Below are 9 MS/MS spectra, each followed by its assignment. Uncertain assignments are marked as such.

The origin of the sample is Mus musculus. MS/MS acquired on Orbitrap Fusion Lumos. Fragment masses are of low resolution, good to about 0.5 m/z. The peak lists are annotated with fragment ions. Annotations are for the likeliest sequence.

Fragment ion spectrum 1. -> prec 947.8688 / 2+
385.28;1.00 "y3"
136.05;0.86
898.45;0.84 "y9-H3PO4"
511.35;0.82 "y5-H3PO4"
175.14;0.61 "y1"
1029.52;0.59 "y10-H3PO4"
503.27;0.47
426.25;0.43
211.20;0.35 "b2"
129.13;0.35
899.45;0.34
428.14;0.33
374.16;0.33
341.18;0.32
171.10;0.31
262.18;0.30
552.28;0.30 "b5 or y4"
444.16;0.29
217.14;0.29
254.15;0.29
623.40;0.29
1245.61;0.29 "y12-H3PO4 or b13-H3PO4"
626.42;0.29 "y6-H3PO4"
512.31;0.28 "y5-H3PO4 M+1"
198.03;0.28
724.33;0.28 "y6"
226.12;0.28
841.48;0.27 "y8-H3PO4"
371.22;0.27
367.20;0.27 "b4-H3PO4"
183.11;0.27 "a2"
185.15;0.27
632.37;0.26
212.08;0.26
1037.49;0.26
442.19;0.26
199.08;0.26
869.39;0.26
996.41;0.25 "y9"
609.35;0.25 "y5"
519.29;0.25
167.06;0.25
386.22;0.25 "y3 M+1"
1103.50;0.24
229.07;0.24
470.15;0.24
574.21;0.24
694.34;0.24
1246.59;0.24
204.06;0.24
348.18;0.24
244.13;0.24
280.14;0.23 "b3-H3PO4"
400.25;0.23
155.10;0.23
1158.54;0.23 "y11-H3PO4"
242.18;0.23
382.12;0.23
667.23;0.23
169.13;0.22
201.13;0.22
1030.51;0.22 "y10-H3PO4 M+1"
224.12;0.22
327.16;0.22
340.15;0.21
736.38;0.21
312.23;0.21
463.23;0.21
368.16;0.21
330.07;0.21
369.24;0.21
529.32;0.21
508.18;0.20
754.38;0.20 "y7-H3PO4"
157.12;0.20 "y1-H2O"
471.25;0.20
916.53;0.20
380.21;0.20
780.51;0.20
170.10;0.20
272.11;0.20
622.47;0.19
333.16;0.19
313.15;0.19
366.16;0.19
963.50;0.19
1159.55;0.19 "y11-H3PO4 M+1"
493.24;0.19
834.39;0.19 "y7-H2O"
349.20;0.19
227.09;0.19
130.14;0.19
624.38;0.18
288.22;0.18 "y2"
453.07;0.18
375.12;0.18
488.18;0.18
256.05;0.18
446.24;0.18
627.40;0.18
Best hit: LPS[+79.9663]SSSEMGSQDGS[+79.9663]PLR (medium); alternatively LPSS[+79.9663]SSEMGSQDGS[+79.9663]PLR (very low); alternatively LPSSS[+79.9663]SEMGSQDGS[+79.9663]PLR (very low)
The doubt is over which residue is modified.
From protein: Glutathione hydrolase 7 (Ggt7, Q99JP7)

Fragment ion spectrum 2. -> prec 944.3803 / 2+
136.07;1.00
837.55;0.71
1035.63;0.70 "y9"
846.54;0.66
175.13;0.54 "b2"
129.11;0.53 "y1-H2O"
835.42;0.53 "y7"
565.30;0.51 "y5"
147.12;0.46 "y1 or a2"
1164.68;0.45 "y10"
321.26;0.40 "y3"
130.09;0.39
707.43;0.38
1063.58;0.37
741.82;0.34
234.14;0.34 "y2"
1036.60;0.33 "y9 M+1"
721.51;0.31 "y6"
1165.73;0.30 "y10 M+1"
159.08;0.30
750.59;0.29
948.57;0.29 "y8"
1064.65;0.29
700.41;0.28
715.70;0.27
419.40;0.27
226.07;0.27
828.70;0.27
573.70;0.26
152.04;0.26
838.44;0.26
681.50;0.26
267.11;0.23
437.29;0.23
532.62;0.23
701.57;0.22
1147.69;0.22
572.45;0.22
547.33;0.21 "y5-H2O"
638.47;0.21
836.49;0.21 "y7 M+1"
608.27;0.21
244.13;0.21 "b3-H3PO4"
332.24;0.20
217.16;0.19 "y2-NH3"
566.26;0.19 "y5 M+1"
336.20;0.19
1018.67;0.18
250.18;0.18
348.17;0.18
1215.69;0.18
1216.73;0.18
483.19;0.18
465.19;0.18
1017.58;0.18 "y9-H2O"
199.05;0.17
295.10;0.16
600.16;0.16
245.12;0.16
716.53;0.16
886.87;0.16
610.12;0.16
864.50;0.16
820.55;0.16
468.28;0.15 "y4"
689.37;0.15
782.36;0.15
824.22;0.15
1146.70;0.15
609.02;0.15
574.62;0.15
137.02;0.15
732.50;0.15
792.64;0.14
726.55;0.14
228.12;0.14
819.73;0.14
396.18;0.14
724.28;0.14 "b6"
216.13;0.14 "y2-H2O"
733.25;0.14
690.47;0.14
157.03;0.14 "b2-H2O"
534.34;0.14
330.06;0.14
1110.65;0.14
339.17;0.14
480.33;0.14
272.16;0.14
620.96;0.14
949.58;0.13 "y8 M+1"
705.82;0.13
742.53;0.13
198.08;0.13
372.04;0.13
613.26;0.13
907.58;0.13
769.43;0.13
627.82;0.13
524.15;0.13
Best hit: SSS[+79.9663]S[+79.9663]SQESLNRPFSSK (low); alternatively SSSS[+79.9663]S[+79.9663]QESLNRPFSSK (very low); alternatively SS[+79.9663]SS[+79.9663]SQESLNRPFSSK (very low); alternatively SSS[+79.9663]SS[+79.9663]QESLNRPFSSK (very low)
The doubt is over which residue is modified.
From protein: CLIP-associating protein 2 (Clasp2, Q8BRT1)

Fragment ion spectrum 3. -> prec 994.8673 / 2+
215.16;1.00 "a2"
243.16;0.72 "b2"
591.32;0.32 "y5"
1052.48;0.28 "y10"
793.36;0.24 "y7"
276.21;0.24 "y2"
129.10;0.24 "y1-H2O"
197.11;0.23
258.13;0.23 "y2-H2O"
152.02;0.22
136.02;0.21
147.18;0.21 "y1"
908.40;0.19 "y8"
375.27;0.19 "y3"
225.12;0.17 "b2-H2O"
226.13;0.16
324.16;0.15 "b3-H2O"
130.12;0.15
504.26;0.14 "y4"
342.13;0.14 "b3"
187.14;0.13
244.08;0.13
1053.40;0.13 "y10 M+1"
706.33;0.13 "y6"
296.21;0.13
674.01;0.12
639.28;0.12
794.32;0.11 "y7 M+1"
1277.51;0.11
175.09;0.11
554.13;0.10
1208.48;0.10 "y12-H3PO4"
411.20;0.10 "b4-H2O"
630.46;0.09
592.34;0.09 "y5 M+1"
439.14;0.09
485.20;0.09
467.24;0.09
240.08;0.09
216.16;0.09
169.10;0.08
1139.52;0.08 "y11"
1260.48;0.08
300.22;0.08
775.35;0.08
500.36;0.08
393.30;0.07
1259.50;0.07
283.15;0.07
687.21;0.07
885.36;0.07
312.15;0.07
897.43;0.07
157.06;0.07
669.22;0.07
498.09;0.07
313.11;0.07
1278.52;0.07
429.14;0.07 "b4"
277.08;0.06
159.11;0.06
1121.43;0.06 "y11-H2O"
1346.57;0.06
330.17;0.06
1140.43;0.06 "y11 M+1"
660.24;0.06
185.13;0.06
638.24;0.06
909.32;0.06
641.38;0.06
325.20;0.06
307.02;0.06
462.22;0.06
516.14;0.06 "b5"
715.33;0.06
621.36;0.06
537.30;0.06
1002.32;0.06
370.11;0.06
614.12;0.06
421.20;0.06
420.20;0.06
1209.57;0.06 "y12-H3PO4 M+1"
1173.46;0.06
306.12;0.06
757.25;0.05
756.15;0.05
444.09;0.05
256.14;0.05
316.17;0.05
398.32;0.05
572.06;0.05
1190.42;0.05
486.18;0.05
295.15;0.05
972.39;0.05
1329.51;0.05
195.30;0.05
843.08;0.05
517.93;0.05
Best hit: ELVSSS[+79.9663]S[+79.9663]SGSDSDSEVEK (low); alternatively ELVSS[+79.9663]SS[+79.9663]SGSDSDSEVEK (very low); alternatively ELVSSS[+79.9663]SS[+79.9663]GSDSDSEVEK (very low); alternatively ELVSS[+79.9663]S[+79.9663]SSGSDSDSEVEK (very low)
The doubt is over which residue is modified.
From protein: Activated RNA polymerase II transcriptional coactivator p15 (Sub1, P11031)

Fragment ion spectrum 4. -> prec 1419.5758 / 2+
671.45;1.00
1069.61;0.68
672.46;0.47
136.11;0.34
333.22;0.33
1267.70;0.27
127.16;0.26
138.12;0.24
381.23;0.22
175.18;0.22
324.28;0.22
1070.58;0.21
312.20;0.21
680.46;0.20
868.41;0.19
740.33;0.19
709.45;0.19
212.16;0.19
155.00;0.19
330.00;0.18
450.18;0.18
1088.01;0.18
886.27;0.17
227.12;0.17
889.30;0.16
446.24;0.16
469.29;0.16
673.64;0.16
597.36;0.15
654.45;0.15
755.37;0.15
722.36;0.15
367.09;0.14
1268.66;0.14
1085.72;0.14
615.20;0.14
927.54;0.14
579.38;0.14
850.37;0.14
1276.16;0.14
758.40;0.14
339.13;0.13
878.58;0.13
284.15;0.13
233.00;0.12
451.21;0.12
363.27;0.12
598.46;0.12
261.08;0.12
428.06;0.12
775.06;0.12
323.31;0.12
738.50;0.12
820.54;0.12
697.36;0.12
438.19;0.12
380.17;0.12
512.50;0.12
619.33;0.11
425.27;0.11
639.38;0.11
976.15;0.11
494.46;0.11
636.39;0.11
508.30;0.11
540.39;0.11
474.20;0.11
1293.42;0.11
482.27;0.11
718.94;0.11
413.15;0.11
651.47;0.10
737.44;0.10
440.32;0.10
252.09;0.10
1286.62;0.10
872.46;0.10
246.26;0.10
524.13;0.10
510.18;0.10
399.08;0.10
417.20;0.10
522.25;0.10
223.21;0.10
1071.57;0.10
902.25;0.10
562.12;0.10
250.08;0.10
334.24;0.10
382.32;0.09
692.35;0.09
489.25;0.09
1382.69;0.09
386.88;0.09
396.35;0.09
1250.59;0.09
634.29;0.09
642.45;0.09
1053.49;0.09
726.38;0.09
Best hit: unassigned

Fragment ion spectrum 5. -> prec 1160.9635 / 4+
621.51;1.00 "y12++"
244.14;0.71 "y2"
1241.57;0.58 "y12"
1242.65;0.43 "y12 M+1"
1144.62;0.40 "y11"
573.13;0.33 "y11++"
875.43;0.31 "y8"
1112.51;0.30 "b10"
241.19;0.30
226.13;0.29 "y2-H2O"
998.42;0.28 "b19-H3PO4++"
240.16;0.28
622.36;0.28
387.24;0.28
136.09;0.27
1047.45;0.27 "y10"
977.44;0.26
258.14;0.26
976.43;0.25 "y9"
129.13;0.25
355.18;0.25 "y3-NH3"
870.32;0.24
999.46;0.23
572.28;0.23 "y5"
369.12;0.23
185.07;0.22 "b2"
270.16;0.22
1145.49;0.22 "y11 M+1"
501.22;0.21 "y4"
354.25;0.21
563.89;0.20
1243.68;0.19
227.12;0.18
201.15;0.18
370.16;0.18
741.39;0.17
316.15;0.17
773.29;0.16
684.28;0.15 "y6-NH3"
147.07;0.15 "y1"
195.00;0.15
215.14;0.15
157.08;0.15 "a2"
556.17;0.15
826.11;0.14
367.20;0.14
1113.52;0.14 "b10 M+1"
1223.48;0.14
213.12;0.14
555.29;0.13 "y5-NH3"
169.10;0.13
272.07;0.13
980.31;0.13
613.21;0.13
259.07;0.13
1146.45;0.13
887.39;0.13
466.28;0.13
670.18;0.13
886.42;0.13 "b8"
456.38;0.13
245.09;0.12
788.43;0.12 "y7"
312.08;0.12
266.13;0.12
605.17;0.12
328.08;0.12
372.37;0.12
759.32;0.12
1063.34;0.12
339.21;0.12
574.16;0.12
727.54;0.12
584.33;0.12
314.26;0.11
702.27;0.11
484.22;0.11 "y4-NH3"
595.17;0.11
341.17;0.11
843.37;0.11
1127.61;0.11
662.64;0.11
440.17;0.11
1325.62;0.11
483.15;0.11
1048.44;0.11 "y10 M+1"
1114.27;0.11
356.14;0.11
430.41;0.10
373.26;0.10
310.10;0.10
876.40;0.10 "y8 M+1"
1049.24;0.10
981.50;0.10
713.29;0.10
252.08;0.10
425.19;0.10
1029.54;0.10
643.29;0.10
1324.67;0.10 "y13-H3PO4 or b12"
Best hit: LAEGEEEKPEPDGSS[+79.9663]EESIS[+79.9663]TVEEQENET[+79.9663]PPATSSEAEQPK (very low); alternatively LAEGEEEKPEPDGSS[+79.9663]EES[+79.9663]ISTVEEQENET[+79.9663]PPATSSEAEQPK (very low); alternatively LAEGEEEKPEPDGS[+79.9663]SEES[+79.9663]ISTVEEQENET[+79.9663]PPATSSEAEQPK (very low); alternatively LAEGEEEKPEPDGS[+79.9663]SEESIS[+79.9663]TVEEQENET[+79.9663]PPATSSEAEQPK (very low)
The doubt is over which residue is modified.

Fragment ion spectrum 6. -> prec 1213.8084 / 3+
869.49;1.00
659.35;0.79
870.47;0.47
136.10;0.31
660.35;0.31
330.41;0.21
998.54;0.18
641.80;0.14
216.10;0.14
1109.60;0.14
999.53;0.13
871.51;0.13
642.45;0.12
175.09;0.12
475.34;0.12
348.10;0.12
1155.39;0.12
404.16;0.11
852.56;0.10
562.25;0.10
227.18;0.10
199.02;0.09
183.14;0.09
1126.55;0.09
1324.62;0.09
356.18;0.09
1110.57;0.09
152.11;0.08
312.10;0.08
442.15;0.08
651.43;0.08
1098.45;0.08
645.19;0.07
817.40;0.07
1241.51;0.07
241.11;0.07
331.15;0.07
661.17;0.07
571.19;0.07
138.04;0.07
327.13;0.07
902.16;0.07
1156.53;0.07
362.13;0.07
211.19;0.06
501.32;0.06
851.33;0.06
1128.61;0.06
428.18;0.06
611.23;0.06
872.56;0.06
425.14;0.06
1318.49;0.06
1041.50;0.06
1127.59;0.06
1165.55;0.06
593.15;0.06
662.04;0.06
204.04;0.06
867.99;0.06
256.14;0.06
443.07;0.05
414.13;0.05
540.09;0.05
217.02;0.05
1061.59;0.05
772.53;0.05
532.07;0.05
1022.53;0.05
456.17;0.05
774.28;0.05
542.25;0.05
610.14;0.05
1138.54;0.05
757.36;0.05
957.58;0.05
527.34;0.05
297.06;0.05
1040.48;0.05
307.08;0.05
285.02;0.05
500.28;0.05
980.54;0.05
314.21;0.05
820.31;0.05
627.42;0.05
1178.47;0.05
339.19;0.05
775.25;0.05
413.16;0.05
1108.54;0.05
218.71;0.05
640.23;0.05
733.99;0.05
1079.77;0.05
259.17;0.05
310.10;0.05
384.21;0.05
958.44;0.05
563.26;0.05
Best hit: unassigned

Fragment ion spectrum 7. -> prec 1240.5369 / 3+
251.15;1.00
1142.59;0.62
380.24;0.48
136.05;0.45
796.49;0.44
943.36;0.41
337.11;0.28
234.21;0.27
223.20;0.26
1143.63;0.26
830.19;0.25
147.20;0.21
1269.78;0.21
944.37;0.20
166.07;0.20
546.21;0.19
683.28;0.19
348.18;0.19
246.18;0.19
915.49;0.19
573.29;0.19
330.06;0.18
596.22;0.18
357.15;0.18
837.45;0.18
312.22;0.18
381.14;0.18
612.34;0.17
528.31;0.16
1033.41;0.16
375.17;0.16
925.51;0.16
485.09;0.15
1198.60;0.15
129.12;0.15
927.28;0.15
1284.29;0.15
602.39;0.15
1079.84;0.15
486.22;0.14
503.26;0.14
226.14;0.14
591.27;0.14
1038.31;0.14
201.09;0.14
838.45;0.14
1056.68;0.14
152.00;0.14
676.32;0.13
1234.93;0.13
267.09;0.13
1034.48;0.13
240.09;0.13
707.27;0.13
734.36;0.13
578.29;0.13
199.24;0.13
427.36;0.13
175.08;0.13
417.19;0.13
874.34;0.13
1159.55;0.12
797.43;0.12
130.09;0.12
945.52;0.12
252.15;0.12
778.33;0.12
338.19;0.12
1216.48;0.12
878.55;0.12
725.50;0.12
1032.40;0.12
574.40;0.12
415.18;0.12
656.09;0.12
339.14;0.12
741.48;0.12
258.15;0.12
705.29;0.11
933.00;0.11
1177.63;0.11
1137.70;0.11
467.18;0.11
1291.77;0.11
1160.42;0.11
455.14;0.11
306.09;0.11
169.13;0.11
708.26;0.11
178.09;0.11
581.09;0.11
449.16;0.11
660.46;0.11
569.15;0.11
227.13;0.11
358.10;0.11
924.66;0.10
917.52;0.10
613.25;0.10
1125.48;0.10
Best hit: unknown

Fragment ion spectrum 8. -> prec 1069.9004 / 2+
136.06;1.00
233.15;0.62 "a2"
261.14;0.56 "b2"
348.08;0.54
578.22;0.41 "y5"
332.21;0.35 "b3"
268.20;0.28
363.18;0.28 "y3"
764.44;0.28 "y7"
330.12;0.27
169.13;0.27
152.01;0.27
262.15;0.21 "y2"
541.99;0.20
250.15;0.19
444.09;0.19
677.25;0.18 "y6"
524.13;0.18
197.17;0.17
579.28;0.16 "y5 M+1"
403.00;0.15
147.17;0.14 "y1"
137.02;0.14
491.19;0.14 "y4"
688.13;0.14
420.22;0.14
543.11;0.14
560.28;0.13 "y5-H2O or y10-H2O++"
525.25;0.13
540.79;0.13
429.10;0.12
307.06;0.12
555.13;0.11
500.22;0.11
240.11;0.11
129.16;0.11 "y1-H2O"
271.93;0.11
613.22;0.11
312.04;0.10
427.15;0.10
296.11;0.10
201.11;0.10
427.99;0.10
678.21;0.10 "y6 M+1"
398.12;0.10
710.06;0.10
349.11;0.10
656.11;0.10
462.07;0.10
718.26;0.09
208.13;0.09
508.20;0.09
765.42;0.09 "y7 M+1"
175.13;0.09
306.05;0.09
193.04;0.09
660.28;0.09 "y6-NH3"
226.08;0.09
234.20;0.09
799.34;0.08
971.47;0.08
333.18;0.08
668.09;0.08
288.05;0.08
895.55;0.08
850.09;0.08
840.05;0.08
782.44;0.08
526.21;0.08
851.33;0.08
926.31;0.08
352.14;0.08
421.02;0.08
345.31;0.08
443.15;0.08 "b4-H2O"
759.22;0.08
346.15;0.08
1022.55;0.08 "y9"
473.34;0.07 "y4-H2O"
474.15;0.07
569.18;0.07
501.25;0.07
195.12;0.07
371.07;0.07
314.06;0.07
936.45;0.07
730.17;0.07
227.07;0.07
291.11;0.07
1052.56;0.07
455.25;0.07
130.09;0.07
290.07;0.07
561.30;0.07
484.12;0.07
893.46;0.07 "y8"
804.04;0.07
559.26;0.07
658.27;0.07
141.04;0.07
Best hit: M[+15.9949]LAES[+79.9663]DDSGDEESVSQTDK (low); alternatively M[+15.9949]LAESDDS[+79.9663]GDEESVSQTDK (low)
The doubt is over which residue is modified.
From protein: Oxysterol-binding protein 1 (Osbp, Q3B7Z2)

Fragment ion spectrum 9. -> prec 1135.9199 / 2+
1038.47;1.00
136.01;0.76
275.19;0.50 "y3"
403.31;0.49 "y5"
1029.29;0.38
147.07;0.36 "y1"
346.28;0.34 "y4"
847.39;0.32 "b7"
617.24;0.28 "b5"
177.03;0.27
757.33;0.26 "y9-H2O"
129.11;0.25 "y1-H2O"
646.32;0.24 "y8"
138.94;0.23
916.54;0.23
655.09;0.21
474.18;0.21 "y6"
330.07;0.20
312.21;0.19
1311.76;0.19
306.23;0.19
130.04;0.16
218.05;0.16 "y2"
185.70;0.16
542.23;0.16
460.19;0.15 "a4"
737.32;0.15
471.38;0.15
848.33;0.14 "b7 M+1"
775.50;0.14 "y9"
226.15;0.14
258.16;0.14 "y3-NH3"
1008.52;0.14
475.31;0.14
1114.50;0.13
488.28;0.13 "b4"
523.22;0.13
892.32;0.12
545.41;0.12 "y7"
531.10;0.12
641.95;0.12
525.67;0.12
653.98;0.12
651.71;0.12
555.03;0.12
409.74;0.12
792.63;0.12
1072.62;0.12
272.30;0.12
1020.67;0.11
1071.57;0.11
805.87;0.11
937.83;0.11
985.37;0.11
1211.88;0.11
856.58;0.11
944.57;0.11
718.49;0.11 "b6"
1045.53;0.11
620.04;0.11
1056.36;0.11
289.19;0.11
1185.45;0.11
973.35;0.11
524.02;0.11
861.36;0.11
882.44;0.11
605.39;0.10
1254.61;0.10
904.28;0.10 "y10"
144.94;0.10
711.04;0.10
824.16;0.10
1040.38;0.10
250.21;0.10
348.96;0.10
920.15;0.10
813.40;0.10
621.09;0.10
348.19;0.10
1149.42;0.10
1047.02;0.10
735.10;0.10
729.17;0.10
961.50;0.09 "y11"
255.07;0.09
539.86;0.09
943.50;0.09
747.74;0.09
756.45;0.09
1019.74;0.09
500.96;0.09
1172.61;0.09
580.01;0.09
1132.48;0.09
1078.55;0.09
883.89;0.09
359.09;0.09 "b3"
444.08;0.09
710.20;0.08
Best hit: SDREETES[+79.9663]S[+79.9663]EGEETAAGAGAK (high)
Intensity explained: 29%
From protein: Ceramide synthase 2 (Cers2, Q924Z4)